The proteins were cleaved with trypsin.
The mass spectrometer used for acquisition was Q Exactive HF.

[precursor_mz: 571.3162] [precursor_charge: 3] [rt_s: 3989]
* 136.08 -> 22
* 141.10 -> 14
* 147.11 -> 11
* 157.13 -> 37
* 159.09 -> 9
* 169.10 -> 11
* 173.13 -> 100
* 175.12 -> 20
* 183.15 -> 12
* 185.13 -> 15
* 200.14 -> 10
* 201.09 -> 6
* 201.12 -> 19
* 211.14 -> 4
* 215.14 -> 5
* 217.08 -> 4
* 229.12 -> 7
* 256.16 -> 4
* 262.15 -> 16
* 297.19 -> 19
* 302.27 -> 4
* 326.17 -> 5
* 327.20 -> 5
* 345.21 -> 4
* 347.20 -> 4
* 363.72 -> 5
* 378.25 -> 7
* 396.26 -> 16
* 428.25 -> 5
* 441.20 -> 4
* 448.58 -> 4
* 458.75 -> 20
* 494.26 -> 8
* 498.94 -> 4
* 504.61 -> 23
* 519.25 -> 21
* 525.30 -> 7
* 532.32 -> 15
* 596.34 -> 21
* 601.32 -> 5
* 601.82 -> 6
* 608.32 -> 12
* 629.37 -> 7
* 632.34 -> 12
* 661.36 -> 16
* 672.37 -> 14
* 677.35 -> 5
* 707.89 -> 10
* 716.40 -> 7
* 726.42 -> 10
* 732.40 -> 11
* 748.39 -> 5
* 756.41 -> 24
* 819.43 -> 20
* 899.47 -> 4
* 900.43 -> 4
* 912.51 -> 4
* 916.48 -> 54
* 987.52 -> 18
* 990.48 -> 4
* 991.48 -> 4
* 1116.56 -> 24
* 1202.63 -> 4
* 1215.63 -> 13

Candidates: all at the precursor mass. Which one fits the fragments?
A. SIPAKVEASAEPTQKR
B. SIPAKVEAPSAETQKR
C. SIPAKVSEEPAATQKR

Choice B, SIPAKVEAPSAETQKR.

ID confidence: 0.99
What each peak is:
- 141.10: internal PA-CO
- 169.10: internal PA
- 173.13: a2
- 175.12: y1
- 183.15: internal IP-CO
- 200.14: internal AK
- 201.09: internal EA
- 201.12: b2
- 211.14: internal IP
- 229.12: internal VE
- 297.19: internal PAK
- 396.26: internal PAKV
- 428.25: internal AKVE
- 458.75: y8^2
- 494.26: y9^2
- 504.61: y14^3
- 525.30: internal PAKVE
- 532.32: y4
- 596.34: internal PAKVEA
- 608.32: y11^2
- 632.34: b13-H2O^2
- 661.36: y5
- 672.37: y12^2
- 707.89: y13^2
- 732.40: y6
- 756.41: y14^2
- 819.43: y7
- 916.48: y8
- 987.52: y9
- 1116.56: y10
- 1215.63: y11